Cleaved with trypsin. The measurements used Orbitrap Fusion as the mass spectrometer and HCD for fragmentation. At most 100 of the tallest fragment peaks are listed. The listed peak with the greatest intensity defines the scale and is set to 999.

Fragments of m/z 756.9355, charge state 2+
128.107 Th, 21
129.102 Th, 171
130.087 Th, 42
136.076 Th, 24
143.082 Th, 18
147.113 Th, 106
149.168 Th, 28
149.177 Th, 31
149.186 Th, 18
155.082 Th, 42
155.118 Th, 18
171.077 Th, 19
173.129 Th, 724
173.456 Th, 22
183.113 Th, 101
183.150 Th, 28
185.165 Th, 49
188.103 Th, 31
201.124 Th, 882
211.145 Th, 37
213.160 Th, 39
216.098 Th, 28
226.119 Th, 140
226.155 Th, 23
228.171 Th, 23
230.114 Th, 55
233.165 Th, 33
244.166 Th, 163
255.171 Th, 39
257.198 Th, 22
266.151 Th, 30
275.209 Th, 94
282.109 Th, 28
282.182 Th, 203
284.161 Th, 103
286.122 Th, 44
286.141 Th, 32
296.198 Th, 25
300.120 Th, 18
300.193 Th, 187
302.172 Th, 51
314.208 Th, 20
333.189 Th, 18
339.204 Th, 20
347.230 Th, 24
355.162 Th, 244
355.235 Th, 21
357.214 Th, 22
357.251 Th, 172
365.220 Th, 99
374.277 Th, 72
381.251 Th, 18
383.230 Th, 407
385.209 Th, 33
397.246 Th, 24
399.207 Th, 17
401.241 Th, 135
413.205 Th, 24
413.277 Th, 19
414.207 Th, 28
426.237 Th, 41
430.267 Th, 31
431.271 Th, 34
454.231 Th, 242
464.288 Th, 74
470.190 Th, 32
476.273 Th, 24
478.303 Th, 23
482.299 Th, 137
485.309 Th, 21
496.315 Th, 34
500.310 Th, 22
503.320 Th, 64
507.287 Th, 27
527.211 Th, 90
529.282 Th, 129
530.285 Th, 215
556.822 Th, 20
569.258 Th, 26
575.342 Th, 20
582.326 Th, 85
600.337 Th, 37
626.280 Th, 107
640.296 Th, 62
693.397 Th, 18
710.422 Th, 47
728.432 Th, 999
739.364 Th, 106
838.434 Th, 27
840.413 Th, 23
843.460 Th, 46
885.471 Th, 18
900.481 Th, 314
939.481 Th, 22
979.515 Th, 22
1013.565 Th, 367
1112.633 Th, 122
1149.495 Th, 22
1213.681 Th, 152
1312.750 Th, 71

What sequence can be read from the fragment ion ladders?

The precursor sits at m/z 756.9355 with charge 2+, so the neutral mass is 1511.856 Da.

Series: y; read from: C-terminus; start: water plus a proton (19.018):
y1 147.113: +128.095 = K
y2 275.209: +128.096 = K
y3 374.277: +99.068 = V
y4 503.320: +129.043 = E
y6 728.432: +225.112 = possibly P + Q
y7 843.460: +115.028 = D
y8 900.481: +57.021 = G
y9 1013.565: +113.084 = L/I
y10 1112.633: +99.068 = V
y11 1213.681: +101.048 = T
y12 1312.750: +99.069 = V
Subtract the last y ion from the whole peptide (MH+): 200.11 = possibly L/I + S, or T + V

b ions in order from the N-terminus, measured from a proton (1.007):
b2 201.124: +200.117 = possibly L/I + S, or T + V
b3 300.193: +99.069 = V
b4 401.241: +101.048 = T
b5 500.310: +99.069 = V

These singly charged ions give only part of the sequence: [200.117 Da]VTVLGD[225.112 Da]EVKK. Leu and Ile weigh the same, so both are written L.

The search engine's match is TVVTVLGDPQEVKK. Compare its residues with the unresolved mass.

200.117: TV, 200.116 by calculation
225.112: PQ, 225.111 by calculation
Calculated mass 1511.856 Da; observed 1511.856 Da.

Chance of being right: 99%
Assigned peaks: 129.102 y1-H2O | 130.087 y1-NH3 | 147.113 y1 | 173.129 a2 | 183.113 b2-H2O | 185.165 internal VL-CO | 201.124 b2 | 213.160 internal VL | 226.119 internal PQ | 228.171 internal VK | 257.198 y2-H2O | 275.209 y2 | 282.182 b3-H2O | 286.141 internal LGD | 296.198 internal TVL-H2O | 300.193 b3 | 314.208 internal TVL | 339.204 internal EVK-H2O | 355.162 internal PQE | 357.214 internal EVK | 357.251 y3-NH3 | 374.277 y3 | 383.230 b4-H2O | 385.209 internal VLGD | 401.241 b4 | 413.277 internal VTVL | 454.231 internal PQEV | 470.190 internal DPQE | 482.299 b5-H2O | 485.309 y4-H2O | 500.310 b5 | 503.320 y4 | 507.287 y9++ | 556.822 y10++ | 582.326 internal PQEVK | 710.422 y6-H2O | 728.432 y6 | 843.460 y7 | 900.481 y8 | 1013.565 y9 | 1112.633 y10 | 1213.681 y11 | 1312.750 y12